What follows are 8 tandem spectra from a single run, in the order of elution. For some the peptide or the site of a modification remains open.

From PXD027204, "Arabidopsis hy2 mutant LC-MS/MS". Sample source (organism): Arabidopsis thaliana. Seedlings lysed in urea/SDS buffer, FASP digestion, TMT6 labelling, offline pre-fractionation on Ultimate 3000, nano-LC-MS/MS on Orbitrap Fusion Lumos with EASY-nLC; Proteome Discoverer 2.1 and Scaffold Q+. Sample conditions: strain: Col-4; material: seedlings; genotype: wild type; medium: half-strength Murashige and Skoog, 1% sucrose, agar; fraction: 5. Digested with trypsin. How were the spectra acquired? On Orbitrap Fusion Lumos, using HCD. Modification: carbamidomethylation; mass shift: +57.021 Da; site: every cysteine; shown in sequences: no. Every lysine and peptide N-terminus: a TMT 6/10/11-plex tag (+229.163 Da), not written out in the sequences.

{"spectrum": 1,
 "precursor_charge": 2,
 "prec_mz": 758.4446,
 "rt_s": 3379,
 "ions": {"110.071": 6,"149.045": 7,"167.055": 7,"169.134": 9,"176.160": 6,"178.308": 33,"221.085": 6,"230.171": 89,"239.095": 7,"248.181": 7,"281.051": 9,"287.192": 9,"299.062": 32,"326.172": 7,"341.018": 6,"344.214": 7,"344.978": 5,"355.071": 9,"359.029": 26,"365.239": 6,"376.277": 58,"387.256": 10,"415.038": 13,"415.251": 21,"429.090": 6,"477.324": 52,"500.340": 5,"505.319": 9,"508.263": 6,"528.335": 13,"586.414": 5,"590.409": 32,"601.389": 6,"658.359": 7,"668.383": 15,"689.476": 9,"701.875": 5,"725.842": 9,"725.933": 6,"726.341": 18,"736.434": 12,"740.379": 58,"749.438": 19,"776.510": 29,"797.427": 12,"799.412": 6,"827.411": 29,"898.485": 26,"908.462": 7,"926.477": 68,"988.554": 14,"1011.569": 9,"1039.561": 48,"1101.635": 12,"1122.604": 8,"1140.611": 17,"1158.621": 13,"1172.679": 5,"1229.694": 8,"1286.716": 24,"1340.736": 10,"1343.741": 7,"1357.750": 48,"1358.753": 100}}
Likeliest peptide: GGAID(-h2o)DSVITK 0.45 / GGAIDD(-h2o)SVITK 0.45
The fragments leave the site open.
Ion assignments (top candidate): y1 (376.277), y2 (477.324), y3 (590.409), y4 (689.476), y5 (776.510), y7 (988.554), y8 (1101.635), y9 (1172.679), y10 (1229.694), b1 (287.192), b2 (344.214), b3 (415.251), b4 (528.335), b6 (740.379), b7 (827.411), b8 (926.477), b9 (1039.561), b10 (1140.611), b8-H2O (908.462), b10-H2O (1122.604), a3 (387.256), a4 (500.340), a7 (799.412), a8 (898.485), a9 (1011.569), precursor-H2O++ (749.438), cleaved tag (230.171)

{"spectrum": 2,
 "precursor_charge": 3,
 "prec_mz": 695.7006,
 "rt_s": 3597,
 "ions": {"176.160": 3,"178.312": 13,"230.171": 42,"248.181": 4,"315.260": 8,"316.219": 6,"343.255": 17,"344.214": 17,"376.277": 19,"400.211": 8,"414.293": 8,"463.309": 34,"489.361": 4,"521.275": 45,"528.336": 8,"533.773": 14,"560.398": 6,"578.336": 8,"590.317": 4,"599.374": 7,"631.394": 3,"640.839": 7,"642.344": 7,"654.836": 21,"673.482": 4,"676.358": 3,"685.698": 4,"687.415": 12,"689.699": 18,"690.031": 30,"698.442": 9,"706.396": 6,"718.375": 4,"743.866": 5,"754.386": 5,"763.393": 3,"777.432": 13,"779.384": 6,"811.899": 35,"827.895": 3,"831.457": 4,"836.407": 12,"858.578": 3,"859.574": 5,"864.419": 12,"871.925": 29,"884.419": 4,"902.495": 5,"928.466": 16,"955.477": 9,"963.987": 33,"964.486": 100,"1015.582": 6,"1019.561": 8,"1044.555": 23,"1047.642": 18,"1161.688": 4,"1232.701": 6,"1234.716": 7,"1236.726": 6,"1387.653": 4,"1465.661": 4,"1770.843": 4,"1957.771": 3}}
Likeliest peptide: unassigned

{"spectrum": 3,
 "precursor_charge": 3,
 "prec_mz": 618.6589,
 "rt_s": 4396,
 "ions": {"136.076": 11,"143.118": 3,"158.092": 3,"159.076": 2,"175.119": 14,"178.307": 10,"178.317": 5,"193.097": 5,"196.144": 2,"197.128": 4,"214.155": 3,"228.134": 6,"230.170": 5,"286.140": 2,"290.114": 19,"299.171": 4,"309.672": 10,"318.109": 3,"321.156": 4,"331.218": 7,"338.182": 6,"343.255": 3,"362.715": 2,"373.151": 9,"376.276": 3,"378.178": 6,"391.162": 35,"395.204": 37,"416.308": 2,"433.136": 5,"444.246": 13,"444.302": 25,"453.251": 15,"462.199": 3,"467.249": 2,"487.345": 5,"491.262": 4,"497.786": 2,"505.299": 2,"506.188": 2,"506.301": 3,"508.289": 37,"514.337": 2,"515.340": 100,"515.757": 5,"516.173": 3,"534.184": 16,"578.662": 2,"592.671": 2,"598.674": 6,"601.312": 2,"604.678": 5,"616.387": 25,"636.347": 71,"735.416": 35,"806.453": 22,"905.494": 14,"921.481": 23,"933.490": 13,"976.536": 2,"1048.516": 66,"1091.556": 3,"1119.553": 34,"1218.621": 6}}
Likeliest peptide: TLATD(-h2o)GYDAVQIGYR 0.85
Calculated mass: 1852.9522 Da | Residues whose order the peaks leave open: D5-Y7
Ion assignments: y1 (175.119), y2 (338.182), y3 (395.204), y4 (508.289), y5 (636.347), y6 (735.416), y7 (806.453), y8 (921.481), b1 (331.218), b2 (444.302), b3 (515.340), b4 (616.387), b7 (933.490), b8 (1048.516), b9 (1119.553), b10 (1218.621), y1-NH3 (158.092), y2-NH3 (321.156), y3-NH3 (378.178), y4-NH3 (491.262), a2 (416.308), a3 (487.345), a7 (905.494), a9 (1091.556), int. VQ (228.134), int. DAV (286.140), int. AVQ (299.171), int. D(-h2o)GY (318.109), int. D(-h2o)GYD (433.136), Y immonium (136.076), cleaved tag (230.170)

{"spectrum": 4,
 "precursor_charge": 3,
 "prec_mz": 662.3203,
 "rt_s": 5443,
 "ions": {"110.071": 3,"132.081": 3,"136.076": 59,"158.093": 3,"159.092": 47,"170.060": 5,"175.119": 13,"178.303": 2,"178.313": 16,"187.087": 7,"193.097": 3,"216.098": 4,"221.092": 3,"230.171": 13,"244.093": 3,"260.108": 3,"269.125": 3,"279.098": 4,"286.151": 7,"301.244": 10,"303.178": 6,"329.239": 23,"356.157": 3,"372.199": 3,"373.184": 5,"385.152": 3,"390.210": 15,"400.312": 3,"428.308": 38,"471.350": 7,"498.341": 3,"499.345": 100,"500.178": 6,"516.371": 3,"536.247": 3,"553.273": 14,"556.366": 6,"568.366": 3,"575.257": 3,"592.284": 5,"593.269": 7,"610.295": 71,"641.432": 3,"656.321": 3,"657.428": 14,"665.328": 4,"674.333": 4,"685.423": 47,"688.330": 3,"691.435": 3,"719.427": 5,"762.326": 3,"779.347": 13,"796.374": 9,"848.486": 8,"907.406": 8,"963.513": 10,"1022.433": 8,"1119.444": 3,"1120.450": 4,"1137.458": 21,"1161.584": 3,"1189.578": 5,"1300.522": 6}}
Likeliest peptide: VVAWYDN(-nh3)EWGYSQR 0.75
Ion assignments: y1 (175.119), y2 (303.178), y3 (390.210), y4 (553.273), y5 (610.295), y6 (796.374), y8 (1022.433), y9 (1137.458), y10 (1300.522), b1 (329.239), b2 (428.308), b3 (499.345), b4 (685.423), b5 (848.486), b6 (963.513), b8 (1189.578), y1-NH3 (158.093), y2-NH3 (286.151), y3-H2O (372.199), y3-NH3 (373.184), y4-NH3 (536.247), y5-H2O (592.284), y5-NH3 (593.269), y6-NH3 (779.347), y7-H2O (907.406), y9-H2O (1119.444), a1 (301.244), a2 (400.312), a3 (471.350), a4 (657.428), a8 (1161.584), precursor-H2O+++ (656.321), int. GY-CO (193.097), int. SQ (216.098), int. GY (221.092), int. YD (279.098), Y immonium (136.076), W immonium (159.092), cleaved tag (230.171)

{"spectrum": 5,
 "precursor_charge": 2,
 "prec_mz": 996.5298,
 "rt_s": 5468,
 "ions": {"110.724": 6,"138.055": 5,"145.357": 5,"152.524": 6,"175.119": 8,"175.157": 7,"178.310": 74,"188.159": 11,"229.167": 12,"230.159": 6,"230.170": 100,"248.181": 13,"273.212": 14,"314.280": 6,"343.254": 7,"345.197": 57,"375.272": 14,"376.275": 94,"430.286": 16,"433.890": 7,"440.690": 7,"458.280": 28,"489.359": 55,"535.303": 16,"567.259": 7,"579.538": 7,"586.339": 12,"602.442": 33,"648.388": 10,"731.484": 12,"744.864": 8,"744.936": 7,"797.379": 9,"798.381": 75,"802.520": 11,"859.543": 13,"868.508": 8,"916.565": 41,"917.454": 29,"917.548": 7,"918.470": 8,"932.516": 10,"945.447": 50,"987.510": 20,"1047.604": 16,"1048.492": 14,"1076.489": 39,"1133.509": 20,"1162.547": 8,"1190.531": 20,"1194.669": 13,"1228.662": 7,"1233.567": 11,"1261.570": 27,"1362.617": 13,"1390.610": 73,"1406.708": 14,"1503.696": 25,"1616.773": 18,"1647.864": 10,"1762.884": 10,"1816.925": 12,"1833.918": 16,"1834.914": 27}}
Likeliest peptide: DLQD(-h2o)DFMGGAEIIK 0.45 / DLQDD(-h2o)FMGGAEIIK 0.45
The fragments leave the site open.
Ion assignments (top candidate): y1 (376.275), y2 (489.359), y3 (602.442), y4 (731.484), y5 (802.520), y6 (859.543), y7 (916.565), y8 (1047.604), y9 (1194.669), y11 (1406.708), y13 (1647.864), b1 (345.197), b2 (458.280), b3 (586.339), b5 (798.381), b6 (945.447), b7 (1076.489), b8 (1133.509), b9 (1190.531), b10 (1261.570), b11 (1390.610), b12 (1503.696), b13 (1616.773), a2 (430.286), a6 (917.454), a7 (1048.492), a10 (1233.567), a11 (1362.617), cleaved tag (230.170)

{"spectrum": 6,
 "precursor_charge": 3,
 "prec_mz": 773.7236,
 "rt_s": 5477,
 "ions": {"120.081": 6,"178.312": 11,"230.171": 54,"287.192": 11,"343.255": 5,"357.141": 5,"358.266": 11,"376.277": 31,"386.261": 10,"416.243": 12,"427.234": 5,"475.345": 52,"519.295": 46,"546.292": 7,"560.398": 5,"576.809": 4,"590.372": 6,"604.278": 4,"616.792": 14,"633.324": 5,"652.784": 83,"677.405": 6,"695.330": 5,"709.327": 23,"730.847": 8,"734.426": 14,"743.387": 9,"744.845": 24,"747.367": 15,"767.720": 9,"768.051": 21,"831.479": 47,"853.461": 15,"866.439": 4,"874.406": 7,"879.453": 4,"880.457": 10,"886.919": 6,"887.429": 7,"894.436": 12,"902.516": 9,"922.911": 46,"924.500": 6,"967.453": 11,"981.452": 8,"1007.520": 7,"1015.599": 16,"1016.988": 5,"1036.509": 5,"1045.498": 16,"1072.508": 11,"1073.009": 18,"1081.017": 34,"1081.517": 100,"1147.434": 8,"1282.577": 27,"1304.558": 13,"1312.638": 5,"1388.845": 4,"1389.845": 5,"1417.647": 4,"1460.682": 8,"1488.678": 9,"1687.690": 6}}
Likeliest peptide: GVCSNFLCDLAPGSDVK with a sodium ion in place of a proton (+21.982 Da); the site is not settled 0.90
Ion assignments: y1 (376.277), y2 (475.345), y3 (590.372), y4 (677.405), y5 (734.426), y6 (831.479), y6++ (416.243), y7 (902.516), y8 (1015.599), y9++ (576.809), y10 (1312.638), y15++ (967.453), y16++ (1016.988), b1 (287.192), b2 (386.261), b3 (546.292), b4 (633.324), b5 (747.367), b6 (894.436), b7 (1007.520), b9 (1304.558), b10 (1417.647), b11 (1488.678), a2 (358.266), a6 (866.439), a11 (1460.682), precursor-H2O+++ (767.720), precursor-NH3+++ (768.051), int. PGSD (357.141), F immonium (120.081), cleaved tag (230.171)

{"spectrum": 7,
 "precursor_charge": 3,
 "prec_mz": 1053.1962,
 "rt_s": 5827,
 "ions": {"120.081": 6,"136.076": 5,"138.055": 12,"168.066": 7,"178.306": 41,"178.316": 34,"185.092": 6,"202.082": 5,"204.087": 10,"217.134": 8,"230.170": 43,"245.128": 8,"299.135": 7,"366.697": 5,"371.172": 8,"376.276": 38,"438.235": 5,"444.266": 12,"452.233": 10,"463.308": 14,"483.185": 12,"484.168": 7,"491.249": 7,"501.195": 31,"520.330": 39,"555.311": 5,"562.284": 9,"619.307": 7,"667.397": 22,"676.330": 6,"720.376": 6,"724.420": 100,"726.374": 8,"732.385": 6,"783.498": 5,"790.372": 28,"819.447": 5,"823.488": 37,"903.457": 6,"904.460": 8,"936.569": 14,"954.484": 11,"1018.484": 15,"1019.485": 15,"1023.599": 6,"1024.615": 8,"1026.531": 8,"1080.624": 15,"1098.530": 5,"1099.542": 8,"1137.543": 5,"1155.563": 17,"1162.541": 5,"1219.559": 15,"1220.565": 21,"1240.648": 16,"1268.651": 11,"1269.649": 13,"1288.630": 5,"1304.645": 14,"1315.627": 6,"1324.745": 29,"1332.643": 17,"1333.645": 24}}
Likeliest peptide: NM(ox)AGGNLN(deam)GSGLPSNSDPFGSLVGFGSK with an M+1 precursor 0.90
Calculated mass: 3155.5599 Da | Residues whose order the peaks leave open: N1-M2, G9-S10, P13-D17, P18-F19
Ion assignments: y1 (376.276), y2 (463.308), y3 (520.330), y4 (667.397), y5 (724.420), y6 (823.488), y7 (936.569), y8 (1023.599), y9 (1080.624), y11 (1324.745), y24++ (1269.649), b2 (491.249), b3 (562.284), b4 (619.307), b5 (676.330), b6 (790.372), b7 (903.457), b8 (1018.484), b10 (1162.541), b11 (1219.559), b12 (1332.643), y16-NH3++ (904.460), b4-CH4SO (555.311), b6-CH4SO (726.374), b8-CH4SO (954.484), b11-CH4SO (1155.563), b12-CH4SO (1268.651), b12-NH3 (1315.627), a12 (1304.645), int. PS (185.092), int. SN (202.082), int. PF-CO (217.134), int. PF (245.128), int. PSN (299.135), int. PSNSD (501.195), F immonium (120.081), cleaved tag (230.170), b8 isotope (1019.485), b11 isotope (1220.565), b12 isotope (1333.645)

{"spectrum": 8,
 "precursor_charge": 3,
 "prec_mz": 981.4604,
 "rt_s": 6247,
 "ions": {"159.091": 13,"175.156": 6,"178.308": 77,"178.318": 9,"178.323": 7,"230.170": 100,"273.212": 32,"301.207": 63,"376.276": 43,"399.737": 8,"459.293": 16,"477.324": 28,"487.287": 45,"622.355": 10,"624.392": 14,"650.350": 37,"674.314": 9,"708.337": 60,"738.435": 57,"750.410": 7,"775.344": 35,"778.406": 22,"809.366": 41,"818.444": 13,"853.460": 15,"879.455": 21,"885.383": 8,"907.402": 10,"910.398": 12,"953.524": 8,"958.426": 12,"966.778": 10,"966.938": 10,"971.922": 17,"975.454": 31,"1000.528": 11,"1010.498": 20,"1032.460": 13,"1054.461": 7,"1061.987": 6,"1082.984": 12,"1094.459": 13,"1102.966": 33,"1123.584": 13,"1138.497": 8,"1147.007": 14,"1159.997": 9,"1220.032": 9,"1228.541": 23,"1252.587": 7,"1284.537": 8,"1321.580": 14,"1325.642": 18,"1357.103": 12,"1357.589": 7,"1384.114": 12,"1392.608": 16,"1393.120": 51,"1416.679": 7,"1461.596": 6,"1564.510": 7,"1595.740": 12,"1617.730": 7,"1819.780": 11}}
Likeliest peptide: AWYQTMISDSDYTEFDNFTK plus a sodium ion in place of a proton (+21.982 Da), site not determined 0.90
Ion assignments: y1 (376.276), y2 (477.324), y3 (624.392), y4 (738.435), y5 (853.460), y6 (1000.528), y9++ (708.337), y11 (1617.730), y11++ (809.366), y13 (1819.780), y13++ (910.398), y14++ (966.938), y15++ (1032.460), y16++ (1082.984), y17++ (1147.007), y18++ (1228.541), y19++ (1321.580), b1 (301.207), b2 (487.287), b3 (650.350), b4 (778.406), b5 (879.455), b6 (1010.498), b7 (1123.584), b9 (1325.642), y14-NH3++ (958.426), y17-NH3++ (1138.497), y18-NH3++ (1220.032), a1 (273.212), a2 (459.293), a3 (622.355), a4 (750.410), precursor-H2O+++ (975.454), W immonium (159.091), cleaved tag (230.170)